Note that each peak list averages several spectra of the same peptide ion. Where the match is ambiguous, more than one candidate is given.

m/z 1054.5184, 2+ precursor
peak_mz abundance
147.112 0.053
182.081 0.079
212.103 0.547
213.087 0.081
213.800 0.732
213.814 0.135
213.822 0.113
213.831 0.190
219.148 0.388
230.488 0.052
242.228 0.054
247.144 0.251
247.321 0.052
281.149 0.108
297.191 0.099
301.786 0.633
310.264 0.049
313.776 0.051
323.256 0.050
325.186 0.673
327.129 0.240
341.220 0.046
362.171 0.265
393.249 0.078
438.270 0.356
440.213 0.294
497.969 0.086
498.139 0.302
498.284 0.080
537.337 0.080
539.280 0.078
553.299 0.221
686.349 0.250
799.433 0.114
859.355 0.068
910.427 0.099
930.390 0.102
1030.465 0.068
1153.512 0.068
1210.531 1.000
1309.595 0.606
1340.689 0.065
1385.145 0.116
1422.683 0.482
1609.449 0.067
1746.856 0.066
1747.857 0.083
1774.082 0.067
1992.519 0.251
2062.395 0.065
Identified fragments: y1 at 182.081; a2 at 219.148; b2 at 247.144; y2 at 281.149; int PNL at 325.186; int DPN at 327.129; int NLL at 341.220; b3 at 362.171; int PNLL at 438.270; int DPNL at 440.213; int PNLLV at 537.337; b6 at 686.349; b7 at 799.433; y8 at 910.427; y10 at 1153.512; y11 at 1210.531; y12 at 1309.595; y13 at 1422.683; y16 at 1746.856; y16 M+1 at 1747.857
What it could be: {"FVDPNLLVGNETRDDAAVY": "99%"}
Modifications: none
Calculated monoisotopic mass: 2107.0222 Da
Explained intensity: 55%
From protein: Selenide, water dikinase (selD, P16456)
Taxon: Escherichia coli
Order not shown by the fragments: F1-V2, P4-L6, N10-E11, T12-A17

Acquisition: Taxonomy: Escherichia coli. Precursors were fragmented using HCD.